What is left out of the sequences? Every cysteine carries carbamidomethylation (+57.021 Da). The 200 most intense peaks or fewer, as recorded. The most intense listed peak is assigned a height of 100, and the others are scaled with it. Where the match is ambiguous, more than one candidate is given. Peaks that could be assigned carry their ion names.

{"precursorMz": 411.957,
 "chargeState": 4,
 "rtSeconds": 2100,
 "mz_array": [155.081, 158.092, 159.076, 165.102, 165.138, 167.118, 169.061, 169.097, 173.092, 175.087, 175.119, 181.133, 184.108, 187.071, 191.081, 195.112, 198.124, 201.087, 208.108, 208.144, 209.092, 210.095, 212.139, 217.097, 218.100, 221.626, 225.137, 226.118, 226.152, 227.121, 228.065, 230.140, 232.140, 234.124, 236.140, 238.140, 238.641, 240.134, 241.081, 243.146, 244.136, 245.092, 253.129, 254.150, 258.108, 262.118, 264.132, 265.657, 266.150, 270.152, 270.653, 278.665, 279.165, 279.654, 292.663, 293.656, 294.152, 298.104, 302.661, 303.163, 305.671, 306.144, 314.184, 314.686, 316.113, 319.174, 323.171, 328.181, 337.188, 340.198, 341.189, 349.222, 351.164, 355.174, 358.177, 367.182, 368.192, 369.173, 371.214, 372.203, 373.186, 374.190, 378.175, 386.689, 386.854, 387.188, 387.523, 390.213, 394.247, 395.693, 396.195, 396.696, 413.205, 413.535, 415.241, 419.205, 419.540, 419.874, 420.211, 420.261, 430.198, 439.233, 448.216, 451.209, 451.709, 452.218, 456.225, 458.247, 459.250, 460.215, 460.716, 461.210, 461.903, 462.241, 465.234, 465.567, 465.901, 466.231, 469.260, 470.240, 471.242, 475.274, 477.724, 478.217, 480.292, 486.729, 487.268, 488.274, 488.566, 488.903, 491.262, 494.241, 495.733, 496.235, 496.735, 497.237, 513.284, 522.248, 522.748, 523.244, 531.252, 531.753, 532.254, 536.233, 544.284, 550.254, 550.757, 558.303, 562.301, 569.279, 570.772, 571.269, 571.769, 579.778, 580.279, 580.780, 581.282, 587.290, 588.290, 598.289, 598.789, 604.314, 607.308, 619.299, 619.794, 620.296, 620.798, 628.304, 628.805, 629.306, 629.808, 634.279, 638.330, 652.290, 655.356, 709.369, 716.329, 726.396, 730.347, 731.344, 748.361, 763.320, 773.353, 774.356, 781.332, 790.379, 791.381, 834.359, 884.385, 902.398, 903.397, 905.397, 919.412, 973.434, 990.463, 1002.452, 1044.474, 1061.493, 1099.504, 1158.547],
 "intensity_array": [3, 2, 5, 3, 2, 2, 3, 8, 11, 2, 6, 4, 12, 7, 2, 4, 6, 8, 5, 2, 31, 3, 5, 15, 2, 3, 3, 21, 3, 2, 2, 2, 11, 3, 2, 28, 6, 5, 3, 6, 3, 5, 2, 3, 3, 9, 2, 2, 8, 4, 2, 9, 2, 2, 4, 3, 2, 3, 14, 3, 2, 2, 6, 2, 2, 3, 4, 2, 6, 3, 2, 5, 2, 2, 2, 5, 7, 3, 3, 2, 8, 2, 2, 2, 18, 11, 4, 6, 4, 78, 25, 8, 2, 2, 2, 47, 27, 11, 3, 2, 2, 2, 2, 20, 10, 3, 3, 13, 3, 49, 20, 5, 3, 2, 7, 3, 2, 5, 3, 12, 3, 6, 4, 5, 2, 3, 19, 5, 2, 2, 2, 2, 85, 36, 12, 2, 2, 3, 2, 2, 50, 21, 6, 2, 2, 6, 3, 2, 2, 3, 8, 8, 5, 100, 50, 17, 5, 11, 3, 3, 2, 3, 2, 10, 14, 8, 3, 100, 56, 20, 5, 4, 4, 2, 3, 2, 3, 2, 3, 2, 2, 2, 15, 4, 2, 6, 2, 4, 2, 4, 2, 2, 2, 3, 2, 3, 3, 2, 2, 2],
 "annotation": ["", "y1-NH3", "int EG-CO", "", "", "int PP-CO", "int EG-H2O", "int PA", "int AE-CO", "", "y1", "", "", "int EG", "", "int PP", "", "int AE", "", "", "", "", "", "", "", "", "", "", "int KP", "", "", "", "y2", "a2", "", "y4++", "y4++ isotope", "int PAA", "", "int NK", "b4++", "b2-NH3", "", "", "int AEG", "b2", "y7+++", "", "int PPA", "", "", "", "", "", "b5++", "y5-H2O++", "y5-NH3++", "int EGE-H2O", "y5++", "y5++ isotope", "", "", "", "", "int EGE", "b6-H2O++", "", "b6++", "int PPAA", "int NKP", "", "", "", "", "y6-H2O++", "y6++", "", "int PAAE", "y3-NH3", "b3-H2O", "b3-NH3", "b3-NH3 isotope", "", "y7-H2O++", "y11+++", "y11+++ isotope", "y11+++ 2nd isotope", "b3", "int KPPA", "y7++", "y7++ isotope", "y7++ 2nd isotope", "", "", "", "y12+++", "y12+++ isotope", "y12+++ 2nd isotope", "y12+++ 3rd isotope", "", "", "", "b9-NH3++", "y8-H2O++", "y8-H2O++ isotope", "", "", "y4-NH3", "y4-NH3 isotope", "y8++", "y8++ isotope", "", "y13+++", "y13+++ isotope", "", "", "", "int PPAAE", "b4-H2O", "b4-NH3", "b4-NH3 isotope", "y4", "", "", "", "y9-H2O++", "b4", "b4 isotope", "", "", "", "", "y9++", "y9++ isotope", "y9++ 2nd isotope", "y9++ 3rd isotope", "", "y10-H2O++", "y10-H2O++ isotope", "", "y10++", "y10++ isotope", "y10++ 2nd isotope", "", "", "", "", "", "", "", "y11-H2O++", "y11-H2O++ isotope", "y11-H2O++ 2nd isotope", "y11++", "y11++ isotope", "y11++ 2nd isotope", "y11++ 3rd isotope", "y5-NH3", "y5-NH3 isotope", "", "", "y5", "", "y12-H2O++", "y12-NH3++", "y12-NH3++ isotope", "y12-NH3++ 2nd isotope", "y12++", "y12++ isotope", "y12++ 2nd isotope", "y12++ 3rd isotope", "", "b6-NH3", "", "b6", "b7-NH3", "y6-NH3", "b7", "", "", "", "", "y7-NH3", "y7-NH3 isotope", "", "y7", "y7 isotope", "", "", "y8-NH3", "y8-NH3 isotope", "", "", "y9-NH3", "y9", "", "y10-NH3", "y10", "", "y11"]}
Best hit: FNKPPAAEGEESRGR
Probability correct: 99%
Could also be: none found
Mods: none
Formula: C69H109N23O24
Monoisotopic mass: 1643.8016 Da
Matched intensity: 81%
Backbone bonds with an ion: 12 of 14
Protein match: Pterin-binding enzyme domain protein (SPO1863, Q5LSA5)
Position in protein: 328-342
Precursor neutral mass: 1643.799 Da

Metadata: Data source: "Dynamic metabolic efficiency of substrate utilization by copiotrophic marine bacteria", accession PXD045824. Species in the dataset: Alteromonas macleodii and Ruegeria pomeroyi DSS-3. The digestion used trypsin. Note that the instrument was Orbitrap Fusion.